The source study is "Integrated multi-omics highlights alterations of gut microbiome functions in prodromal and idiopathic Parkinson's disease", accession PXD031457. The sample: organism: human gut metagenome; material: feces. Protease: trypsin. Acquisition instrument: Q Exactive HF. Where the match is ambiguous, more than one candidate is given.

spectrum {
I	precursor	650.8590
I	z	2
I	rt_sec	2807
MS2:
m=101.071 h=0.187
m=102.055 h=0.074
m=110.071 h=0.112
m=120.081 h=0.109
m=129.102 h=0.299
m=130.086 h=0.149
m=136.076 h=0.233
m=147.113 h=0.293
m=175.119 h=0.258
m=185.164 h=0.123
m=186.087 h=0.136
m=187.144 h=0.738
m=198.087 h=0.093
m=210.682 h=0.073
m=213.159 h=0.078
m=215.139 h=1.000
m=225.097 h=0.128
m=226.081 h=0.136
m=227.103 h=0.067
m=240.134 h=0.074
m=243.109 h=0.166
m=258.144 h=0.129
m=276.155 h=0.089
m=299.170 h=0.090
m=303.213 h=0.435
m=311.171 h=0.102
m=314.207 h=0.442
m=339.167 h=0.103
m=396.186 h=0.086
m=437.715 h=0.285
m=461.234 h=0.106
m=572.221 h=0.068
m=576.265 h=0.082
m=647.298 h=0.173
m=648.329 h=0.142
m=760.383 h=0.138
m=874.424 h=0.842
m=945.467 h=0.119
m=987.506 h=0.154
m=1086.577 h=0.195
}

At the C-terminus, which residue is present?
That is arginine (R).

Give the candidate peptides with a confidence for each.
TIVLPETEDKR - 0.99

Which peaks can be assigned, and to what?
215.14: b2, 874.42: y7, 187.14: a2, 314.21: b3, 303.21: y2, 437.72: y7++, 175.12: y1, 1086.58: y9, 987.51: y8, 648.33: y5, 185.16: internal-IV-CO, 213.16: internal-IV, 102.06: E immonium, 572.22: internal-PETED, 227.10: internal-PE

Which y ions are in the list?
y1, y2, y5, y7, y8 and y9.

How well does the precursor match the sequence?
Referenced to the computed m/z of 650.8590, the error is 0.0 ppm.